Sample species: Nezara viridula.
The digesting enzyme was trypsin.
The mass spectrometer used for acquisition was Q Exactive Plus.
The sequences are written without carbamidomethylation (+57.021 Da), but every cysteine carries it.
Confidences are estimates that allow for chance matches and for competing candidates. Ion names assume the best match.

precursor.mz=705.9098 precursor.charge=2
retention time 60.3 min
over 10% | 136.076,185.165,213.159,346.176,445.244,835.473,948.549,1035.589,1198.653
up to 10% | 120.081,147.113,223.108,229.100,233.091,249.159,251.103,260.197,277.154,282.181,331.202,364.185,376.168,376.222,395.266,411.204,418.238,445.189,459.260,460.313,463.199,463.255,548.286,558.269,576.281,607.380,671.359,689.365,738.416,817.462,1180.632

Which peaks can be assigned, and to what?
immonium F 120.081; immonium Y 136.076; y1 147.113; a2 185.165; b2 213.159; int. YS-CO 223.108; int. PM 229.100; int. YS-H2O 233.091; int. IY-CO 249.159; int. YS 251.103; y2 260.197; int. IY 277.154; int. IYS-H2O 346.176; int. IYS 364.185; int. PMF 376.168; b3 376.222; y7++ 418.238; b4-H2O 445.244; y4 460.313; int. PMFS 463.199; b4 463.255; int. PMFSI 576.281; y5 607.380; int. PMFSIL 689.365; y6 738.416; y7-H2O 817.462; y7 835.473; y8 948.549; y9 1035.589; y10-H2O 1180.632; y10 1198.653

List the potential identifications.
  VIYSLPMFSILK (prob. 99%)

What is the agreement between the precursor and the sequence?
The mass error is +4.1 ppm, as the calculated m/z is 705.9069.

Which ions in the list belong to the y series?
y1, y2, y4, y5, y6, y7, y8, y9 and y10.

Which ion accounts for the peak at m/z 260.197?
The peak at m/z 260.197 belongs to y2, i.e. the last 2 residues (LK), charge 1+.